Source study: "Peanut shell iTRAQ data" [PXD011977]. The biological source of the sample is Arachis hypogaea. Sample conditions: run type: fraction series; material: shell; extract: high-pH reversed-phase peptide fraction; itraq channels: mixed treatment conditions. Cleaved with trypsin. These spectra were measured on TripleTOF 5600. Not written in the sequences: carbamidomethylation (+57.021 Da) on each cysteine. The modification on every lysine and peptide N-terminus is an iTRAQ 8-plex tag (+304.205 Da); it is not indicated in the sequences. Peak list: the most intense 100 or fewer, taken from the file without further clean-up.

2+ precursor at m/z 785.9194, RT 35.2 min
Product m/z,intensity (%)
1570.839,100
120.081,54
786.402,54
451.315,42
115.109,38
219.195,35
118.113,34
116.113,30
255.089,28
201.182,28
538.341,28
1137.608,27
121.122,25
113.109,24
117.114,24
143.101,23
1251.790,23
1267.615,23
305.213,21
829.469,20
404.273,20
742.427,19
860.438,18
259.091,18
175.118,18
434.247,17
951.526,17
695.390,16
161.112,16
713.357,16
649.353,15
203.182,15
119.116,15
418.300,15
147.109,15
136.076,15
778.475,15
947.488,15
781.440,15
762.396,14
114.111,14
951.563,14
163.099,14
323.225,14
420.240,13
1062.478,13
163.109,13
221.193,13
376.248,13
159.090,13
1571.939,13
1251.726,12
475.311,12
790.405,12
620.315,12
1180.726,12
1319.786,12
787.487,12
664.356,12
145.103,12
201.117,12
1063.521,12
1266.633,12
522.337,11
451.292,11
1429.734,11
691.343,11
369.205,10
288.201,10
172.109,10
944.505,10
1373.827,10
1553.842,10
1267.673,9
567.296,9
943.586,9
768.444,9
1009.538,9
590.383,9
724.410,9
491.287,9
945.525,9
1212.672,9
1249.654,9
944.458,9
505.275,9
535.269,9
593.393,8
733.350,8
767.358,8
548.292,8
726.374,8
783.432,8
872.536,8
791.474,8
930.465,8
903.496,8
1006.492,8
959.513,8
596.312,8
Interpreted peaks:
m/z 1570.839: p
m/z 115.109: reporter
m/z 118.113: reporter
m/z 116.113: reporter
m/z 1137.608: y10
m/z 121.122: reporter
m/z 113.109: reporter
m/z 117.114: reporter
m/z 305.213: tag ion
m/z 175.118: y1
m/z 434.247: b1
m/z 951.526: y8
m/z 119.116: reporter
m/z 781.440: y6
m/z 114.111: reporter
m/z 790.405: b5
m/z 620.315: b3
m/z 1266.633: b9-NH3
m/z 691.343: b4
m/z 288.201: y2
Interpretation: EADAVFAFQLR
How sure: highly likely, 90%
Lower-ranked matches: nothing close
Elemental formula: C65[13C]7H111N18[15N]O20
Monoisotopic mass: 1569.8458 Da
Precursor mass error: -13.7 ppm
Source protein: sulfate adenylyltransferase (Ahy_A04g017428, A0A445DB21)
Location: 257-267
Species: Arachis hypogaea